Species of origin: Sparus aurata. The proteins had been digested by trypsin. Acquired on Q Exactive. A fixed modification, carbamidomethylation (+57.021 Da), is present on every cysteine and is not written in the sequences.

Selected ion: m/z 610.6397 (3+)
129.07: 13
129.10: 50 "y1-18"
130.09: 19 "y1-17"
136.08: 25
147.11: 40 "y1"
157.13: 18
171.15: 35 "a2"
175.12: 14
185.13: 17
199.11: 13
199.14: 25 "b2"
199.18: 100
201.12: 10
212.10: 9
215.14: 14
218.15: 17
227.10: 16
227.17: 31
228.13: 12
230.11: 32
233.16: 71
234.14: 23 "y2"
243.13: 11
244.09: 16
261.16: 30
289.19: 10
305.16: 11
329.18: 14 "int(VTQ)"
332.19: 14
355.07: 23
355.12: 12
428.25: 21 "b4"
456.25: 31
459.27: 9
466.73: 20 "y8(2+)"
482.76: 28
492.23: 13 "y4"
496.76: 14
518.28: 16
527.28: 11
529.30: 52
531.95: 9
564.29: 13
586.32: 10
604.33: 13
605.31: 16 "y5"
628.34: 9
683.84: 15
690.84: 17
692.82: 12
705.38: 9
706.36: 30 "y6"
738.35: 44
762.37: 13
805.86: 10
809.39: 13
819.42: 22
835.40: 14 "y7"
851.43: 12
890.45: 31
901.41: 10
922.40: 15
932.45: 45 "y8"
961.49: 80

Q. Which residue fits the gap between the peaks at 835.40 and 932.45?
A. The interval measures 97.05 and matches proline (P), residue mass 97.05.

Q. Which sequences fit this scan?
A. VVTQVQQDPETLEESK - 99%

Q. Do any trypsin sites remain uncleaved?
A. None were missed.